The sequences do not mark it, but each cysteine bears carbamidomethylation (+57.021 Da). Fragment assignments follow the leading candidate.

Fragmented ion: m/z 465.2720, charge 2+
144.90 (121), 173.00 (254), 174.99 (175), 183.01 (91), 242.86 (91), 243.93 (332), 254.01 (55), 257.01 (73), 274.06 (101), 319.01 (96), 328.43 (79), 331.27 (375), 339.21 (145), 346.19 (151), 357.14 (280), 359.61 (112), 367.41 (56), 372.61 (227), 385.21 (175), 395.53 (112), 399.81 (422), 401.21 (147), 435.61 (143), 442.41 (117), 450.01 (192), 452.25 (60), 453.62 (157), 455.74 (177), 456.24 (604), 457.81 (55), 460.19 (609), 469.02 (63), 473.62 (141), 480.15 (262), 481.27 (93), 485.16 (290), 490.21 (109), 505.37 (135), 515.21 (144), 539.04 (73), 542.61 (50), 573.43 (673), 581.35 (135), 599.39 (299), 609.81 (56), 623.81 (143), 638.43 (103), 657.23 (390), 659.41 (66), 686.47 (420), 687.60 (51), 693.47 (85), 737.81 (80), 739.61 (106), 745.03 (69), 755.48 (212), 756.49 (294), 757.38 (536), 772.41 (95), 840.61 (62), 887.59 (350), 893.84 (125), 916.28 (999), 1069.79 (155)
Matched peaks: [(174.99, "y1 +R"), (274.06, "y2 +V"), (331.27, "y3 +G"), (460.19, "y4 +E"), (573.43, "y5 +L"), (686.47, "y6 +L"), (757.38, "y7 +A"), (173.00, "b2 +TA"), (243.93, "b3 +A"), (357.14, "b4 +L"), (599.39, "b6 +LE"), (755.48, "b8 +GV"), (257.01, "y2-NH3"), (339.21, "b4-H2O"), (452.25, "b5-H2O"), (581.35, "b6-H2O"), (638.43, "b7-H2O"), (144.90, "a2"), (456.24, "precursor-H2O++"), (687.60, "y6 iso1")]
First choice: TAALLEGVR
How sure: 99%
Also possible: nothing close
Modified residues: none
Elemental formula: C40H72N12O13
Monoisotopic mass: 928.5342 Da
Share of listed intensity explained: 44%
Cleavages seen: 7 of 8
Protein match: CoA-binding domain-containing protein (dnm_025880, A0A975GMD4)
Position in protein: 633-641
Precursor neutral mass: 928.529 Da
Stretches of unproven order: T1-A2

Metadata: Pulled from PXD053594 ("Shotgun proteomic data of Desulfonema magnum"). Species of origin: Desulfonema magnum str. Montpellier. The sample: material: cells; medium: benzoate; extract: whole-cell lysate, in-solution tryptic digest (shotgun). Digestion was done with trypsin. The instrument in this experiment was Bruker Daltonics amaZon series. Fragments were measured at unit resolution, so match them within 0.5 m/z.